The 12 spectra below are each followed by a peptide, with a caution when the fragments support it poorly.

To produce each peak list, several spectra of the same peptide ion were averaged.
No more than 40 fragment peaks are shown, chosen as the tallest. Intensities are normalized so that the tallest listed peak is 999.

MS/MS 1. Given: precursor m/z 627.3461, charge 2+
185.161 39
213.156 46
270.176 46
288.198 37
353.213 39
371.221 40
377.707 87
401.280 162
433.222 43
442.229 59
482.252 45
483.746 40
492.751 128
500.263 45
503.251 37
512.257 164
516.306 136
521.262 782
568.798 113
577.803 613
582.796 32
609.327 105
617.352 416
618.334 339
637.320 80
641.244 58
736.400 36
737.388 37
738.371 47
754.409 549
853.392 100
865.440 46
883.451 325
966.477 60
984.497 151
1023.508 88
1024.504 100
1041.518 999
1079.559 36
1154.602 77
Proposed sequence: VIGTEHTDIIR (99%)
Theoretical neutral mass: 1252.6776 Da
Order not fixed by the main ion series: none
Fragment matches: a2 = 185.161 | b2 = 213.156 | b3 = 270.176 | y2 = 288.198 | b4-H2O = 353.213 | b4 = 371.221 | y6++ = 377.707 | y3 = 401.280 | y7-H2O++ = 433.222 | y7++ = 442.229 | b5-H2O = 482.252 | b9++ = 483.746 | y8++ = 492.751 | b5 = 500.263 | y9-H2O++ = 512.257 | y4 = 516.306 | y9++ = 521.262 | y10-H2O++ = 568.798 | y10++ = 577.803 | a6 = 609.327 | y5 = 617.352 | p-H2O++ = 618.334 | b6 = 637.320 | y6-H2O = 736.400 | y6-NH3 = 737.388 | b7 = 738.371 | y6 = 754.409 | b8 = 853.392 | y7-H2O = 865.440 | y7 = 883.451 | b9 = 966.477 | y8 = 984.497 | y9-H2O = 1023.508 | y9-H2O isotope = 1024.504 | y9 = 1041.518 | b10 = 1079.559 | y10 = 1154.602

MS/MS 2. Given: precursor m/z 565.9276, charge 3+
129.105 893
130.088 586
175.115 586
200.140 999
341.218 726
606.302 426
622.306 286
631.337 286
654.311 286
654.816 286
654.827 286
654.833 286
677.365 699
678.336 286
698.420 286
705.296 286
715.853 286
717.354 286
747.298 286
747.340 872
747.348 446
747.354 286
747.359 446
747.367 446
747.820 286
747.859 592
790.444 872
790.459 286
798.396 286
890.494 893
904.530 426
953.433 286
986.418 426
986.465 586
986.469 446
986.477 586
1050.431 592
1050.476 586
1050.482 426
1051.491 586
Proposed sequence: TTWEKPEEFM(+15.99)PER (90%)
Theoretical neutral mass: 1694.7610 Da
Order not fixed by the main ion series: E4-K5, E7-E12
Fragment matches: y1 = 175.115 | y10-CH4SO++ = 622.306 | y5-CH4SO = 631.337 | y10++ = 654.311 | y10++ isotope = 654.816 | y11++ = 747.340 | y7 = 953.433 | y8-CH4SO = 986.477 | y8 = 1050.476 | y8 isotope = 1051.491

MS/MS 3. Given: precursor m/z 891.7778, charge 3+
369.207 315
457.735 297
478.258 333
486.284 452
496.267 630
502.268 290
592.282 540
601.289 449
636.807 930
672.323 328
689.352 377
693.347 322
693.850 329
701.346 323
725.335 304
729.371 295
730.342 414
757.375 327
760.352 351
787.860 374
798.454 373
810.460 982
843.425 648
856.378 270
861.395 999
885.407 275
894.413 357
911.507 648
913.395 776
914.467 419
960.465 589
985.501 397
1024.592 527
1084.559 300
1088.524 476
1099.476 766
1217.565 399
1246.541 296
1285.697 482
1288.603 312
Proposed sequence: VRDDMLLAASEALAEQVTEEHFAK (99%)
Theoretical neutral mass: 2672.3116 Da
Order not fixed by the main ion series: V1-L6, S10-E11, H21-K24
Fragment matches: b8++ = 457.735 | y4 = 502.268 | b11-H2O++ = 592.282 | b11++ = 601.289 | b12++ = 636.807 | b13++ = 693.347 | b13++ isotope = 693.850 | y12++ = 701.346 | b6 = 730.342 | y6 = 760.352 | b7 = 843.425 | y7 = 861.395 | b8 = 914.467 | y8 = 960.465 | b9 = 985.501 | y9 = 1088.524 | y10 = 1217.565 | y11 = 1288.603

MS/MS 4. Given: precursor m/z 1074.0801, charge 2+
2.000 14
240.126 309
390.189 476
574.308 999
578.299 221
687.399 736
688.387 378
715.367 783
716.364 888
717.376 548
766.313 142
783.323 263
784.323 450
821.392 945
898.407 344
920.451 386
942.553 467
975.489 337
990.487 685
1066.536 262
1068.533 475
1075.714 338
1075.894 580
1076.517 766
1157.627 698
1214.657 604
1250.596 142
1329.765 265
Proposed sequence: VGTVC(+57.02)FGVVASQAAIILAGGEK (60%)
Fragment matches: b3-H2O = 240.126 | y4 = 390.189 | y6 = 574.308 | y7 = 687.399 | y10 = 942.553 | b10 = 990.487 | y12 = 1157.627

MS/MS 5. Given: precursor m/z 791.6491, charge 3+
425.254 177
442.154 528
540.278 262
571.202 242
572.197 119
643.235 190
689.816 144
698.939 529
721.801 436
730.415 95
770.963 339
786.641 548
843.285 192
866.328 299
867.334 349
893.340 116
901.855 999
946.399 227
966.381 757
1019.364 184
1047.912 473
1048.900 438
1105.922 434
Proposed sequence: YDYEAC(+57.02)ESHSANQMM(+15.99)DHLR (50%); else YDYEAC(+57.02)ESHSANQM(+15.99)MDHLR (40%)
Localization is not certain.
Fragment matches, taking the likeliest candidate: y3 = 425.254 | b3 = 442.154 | y4 = 540.278 | b4 = 571.202 | b4 isotope = 572.197 | y17+++ = 698.939 | y12++ = 721.801 | y14++ = 866.328 | y15-NH3++ = 893.340 | y15++ = 901.855 | y7 = 946.399 | y16++ = 966.381 | y17++ = 1047.912

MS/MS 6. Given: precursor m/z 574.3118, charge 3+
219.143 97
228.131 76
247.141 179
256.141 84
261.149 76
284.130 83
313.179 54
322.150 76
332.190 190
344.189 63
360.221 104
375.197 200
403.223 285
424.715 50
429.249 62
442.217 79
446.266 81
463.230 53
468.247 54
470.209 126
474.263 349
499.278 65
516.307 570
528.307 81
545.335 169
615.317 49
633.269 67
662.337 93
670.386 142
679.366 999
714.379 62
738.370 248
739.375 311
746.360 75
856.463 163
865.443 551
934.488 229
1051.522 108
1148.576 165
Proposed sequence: VFINVPWWYLAANK (99%)
Theoretical neutral mass: 1719.9137 Da
Order not fixed by the main ion series: V1-F2, N13-K14
Fragment matches: a2 = 219.143 | IN internal = 228.131 | b2 = 247.141 | PW-CO internal = 256.141 | y2 = 261.149 | PW internal = 284.130 | y3 = 332.190 | b3 = 360.221 | FIN internal = 375.197 | y4 = 403.223 | y7-NH3++ = 424.715 | a4 = 446.266 | WYL internal = 463.230 | PWW internal = 470.209 | b4 = 474.263 | y5-NH3 = 499.278 | y5 = 516.307 | PWWY internal = 633.269 | y6-NH3 = 662.337 | b6 = 670.386 | y6 = 679.366 | PWWYL internal = 746.360 | b7 = 856.463 | y7 = 865.443 | y8 = 1051.522 | y9 = 1148.576

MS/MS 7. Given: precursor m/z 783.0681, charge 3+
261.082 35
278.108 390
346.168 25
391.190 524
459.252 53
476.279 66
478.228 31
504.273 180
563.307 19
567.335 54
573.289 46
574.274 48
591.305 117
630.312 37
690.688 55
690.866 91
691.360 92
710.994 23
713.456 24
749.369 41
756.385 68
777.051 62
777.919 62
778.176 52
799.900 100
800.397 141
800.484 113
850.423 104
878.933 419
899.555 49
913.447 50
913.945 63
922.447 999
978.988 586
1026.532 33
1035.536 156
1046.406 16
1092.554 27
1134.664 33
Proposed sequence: YNIISGTSMSC(+57.02)PHVSGIAALLR (99%)
Theoretical neutral mass: 2346.1824 Da
Order not fixed by the main ion series: S10-C11, P12-H13, G16-R22
Fragment matches: b2-NH3 = 261.082 | b2 = 278.108 | b3 = 391.190 | a4 = 476.279 | PHVSG internal = 478.228 | b4 = 504.273 | a5 = 563.307 | y11++ = 567.335 | b5-H2O = 573.289 | b5-NH3 = 574.274 | b5 = 591.305 | b6-H2O = 630.312 | y20+++ = 690.688 | y13++ = 690.866 | y13++ isotope = 691.360 | y7 = 713.456 | b7 = 749.369 | y14++ = 756.385 | p-H2O+++ = 777.051 | y15++ = 799.900 | y15++ isotope = 800.397 | y8 = 800.484 | y16++ = 850.423 | y17++ = 878.933 | y9 = 899.555 | y18-H2O++ = 913.447 | y18-H2O++ isotope = 913.945 | y18++ = 922.447 | y19++ = 978.988 | y20-H2O++ = 1026.532 | y20++ = 1035.536 | y21++ = 1092.554

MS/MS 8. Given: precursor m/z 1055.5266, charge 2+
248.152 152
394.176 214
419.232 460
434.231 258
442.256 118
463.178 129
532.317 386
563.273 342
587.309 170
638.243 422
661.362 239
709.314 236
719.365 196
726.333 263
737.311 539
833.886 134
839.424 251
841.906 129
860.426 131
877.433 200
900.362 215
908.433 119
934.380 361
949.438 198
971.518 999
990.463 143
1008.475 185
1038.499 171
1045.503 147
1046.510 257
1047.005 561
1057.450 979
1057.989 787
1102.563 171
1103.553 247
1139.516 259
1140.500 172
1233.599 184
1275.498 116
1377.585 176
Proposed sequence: VLQTYNGTMMPNVELPFR (99%)
Theoretical neutral mass: 2109.0387 Da
Order not fixed by the main ion series: V1-L2, Q3-T4, Y5-N6, G7-T8, P11-V13, P16-R18
Fragment matches: y3 = 419.232 | b4 = 442.256 | y4 = 532.317 | b5-H2O = 587.309 | y5 = 661.362 | b6 = 719.365 | b8 = 877.433 | y16++ = 949.438 | y8 = 971.518 | b9-H2O = 990.463 | b9 = 1008.475 | p-H2O++ = 1046.510 | p-NH3++ = 1047.005 | y9 = 1102.563 | b10 = 1139.516 | y10 = 1233.599

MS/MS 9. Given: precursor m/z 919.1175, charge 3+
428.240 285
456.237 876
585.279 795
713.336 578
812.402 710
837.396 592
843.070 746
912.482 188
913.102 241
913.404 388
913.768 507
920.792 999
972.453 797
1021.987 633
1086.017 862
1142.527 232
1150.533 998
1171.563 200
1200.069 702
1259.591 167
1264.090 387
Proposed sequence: VEQVEQVDQVETLSDSGSSQGHVVAK (90%)
Theoretical neutral mass: 2754.3308 Da
Order not fixed by the main ion series: V1-E2, D8-G17, S18-K26
Fragment matches: a4 = 428.240 | b4 = 456.237 | b5 = 585.279 | b6 = 713.336 | b7 = 812.402 | y24+++ = 843.070 | y9 = 912.482 | p-H2O+++ = 913.102 | y19++ = 972.453 | y20++ = 1021.987 | y21++ = 1086.017 | y22++ = 1150.533 | y23++ = 1200.069 | y24++ = 1264.090

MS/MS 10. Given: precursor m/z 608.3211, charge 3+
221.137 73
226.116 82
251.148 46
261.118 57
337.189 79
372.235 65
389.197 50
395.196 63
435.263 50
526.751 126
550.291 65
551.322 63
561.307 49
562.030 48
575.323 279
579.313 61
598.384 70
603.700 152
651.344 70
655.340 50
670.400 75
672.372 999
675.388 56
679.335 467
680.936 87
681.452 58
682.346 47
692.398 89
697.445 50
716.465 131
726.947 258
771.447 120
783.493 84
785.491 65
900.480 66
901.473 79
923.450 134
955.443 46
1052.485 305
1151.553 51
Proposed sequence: VAHELEPFEVPGFPVR (90%)
Theoretical neutral mass: 1821.9414 Da
Order not fixed by the main ion series: V1-L5, P7-F8, G12-R16
Fragment matches: b9++ = 526.751 | b5 = 550.291 | y5 = 575.323 | a6 = 651.344 | y6-NH3 = 655.340 | y6 = 672.372 | b6 = 679.335 | y7 = 771.447 | y8 = 900.480 | b8 = 923.450 | b9 = 1052.485 | b10 = 1151.553

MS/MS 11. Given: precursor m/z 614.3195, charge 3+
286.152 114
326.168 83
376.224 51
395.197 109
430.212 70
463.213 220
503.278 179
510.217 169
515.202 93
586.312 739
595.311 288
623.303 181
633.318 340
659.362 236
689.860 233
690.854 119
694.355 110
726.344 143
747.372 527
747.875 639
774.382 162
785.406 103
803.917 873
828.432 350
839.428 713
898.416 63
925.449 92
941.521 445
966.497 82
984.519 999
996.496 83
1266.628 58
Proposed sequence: YALDLSGHPLDGVGADIK (99%)
Theoretical neutral mass: 1839.9367 Da
Order not fixed by the main ion series: S6-H8, P9-L10, G12-V13, G14-K18
Fragment matches: PLD internal = 326.168 | LSGH internal = 395.197 | b4 = 463.213 | y5 = 503.278 | y13++ = 633.318 | y7 = 659.362 | y14++ = 689.860 | y15++ = 747.372 | y15++ isotope = 747.875 | y8 = 774.382 | y16++ = 803.917 | y17++ = 839.428 | y10-H2O = 966.497 | y10 = 984.519

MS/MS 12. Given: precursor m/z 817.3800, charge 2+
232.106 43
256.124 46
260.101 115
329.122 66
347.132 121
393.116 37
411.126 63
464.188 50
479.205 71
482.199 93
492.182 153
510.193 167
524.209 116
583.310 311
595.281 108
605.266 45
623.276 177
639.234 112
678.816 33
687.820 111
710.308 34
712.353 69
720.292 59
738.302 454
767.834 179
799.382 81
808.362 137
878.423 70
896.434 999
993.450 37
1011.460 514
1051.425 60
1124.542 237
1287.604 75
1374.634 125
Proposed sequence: VC(+57.02)SYLDPSEPTHTK (99%)
Theoretical neutral mass: 1632.7454 Da
Order not fixed by the main ion series: P10-K14
Fragment matches: a2 = 232.106 | b2 = 260.101 | b3-H2O = 329.122 | b3 = 347.132 | C(+57.02)SY-H2O internal = 393.116 | C(+57.02)SY internal = 411.126 | SYLD internal = 479.205 | a4 = 482.199 | b4-H2O = 492.182 | b4 = 510.193 | C(+57.02)SYL internal = 524.209 | y5 = 583.310 | a5 = 595.281 | b5-H2O = 605.266 | b5 = 623.276 | y12-H2O++ = 678.816 | y12++ = 687.820 | a6 = 710.308 | y6 = 712.353 | b6-H2O = 720.292 | b6 = 738.302 | y13++ = 767.834 | y7 = 799.382 | p-H2O++ = 808.362 | y8-H2O = 878.423 | y8 = 896.434 | y9-H2O = 993.450 | y9 = 1011.460 | b9 = 1051.425 | y10 = 1124.542 | y11 = 1287.604 | y12 = 1374.634

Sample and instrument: Species of origin: Zea mays. Fragmentation method: CID.